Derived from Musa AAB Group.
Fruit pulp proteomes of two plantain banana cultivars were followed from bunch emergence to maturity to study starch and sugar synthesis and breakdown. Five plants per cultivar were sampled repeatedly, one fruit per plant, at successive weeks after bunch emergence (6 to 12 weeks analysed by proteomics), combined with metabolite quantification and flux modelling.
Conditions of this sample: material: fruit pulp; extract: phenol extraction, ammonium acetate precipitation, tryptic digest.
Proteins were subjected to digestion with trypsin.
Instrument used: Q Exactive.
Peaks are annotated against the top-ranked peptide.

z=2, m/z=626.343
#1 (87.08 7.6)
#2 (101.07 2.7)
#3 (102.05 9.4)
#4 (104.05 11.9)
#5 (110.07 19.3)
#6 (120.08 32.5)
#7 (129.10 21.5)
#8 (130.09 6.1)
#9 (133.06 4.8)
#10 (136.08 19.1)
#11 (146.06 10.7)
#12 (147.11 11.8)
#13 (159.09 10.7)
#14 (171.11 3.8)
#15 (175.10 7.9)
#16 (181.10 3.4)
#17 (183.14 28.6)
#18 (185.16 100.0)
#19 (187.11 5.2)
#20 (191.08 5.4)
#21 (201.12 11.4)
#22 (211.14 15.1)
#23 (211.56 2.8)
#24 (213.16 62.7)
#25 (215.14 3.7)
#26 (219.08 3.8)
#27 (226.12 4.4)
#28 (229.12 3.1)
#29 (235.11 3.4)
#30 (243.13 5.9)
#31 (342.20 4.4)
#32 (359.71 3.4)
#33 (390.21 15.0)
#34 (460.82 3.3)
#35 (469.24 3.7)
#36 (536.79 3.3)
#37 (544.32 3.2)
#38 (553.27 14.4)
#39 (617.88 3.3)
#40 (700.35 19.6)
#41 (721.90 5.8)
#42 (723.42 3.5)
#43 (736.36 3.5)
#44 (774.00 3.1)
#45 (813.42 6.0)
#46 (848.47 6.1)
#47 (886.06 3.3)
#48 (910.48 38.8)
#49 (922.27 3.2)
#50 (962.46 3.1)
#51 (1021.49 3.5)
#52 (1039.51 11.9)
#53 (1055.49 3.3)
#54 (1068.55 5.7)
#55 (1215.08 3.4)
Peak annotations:
- 102.05: imm(E)
- 120.08: imm(F)
- 129.10: y1-H2O
- 136.08: imm(Y)
- 147.11: y1
- 159.09: imm(W)
- 185.16: a2
- 211.14: int(PL)
- 213.16: b2
- 215.14: int(LE-CO)
- 243.13: int(LE)
- 342.20: b3
- 390.21: y3
- 553.27: y4
- 700.35: y5
- 813.42: y6
- 910.48: y7
- 1039.51: y8
Suggested sequence: VLEPLFYGWK (0.99)
Mods: none | Elemental formula: C64H90N12O14 | Bond coverage: 7 of 9 | From protein: assimilatory sulfite reductase (ferredoxin) (GSMUA_172980.1, A0A804JKU1) | Location: 594-603 | Order taken from the database: V1-L2, G8-W9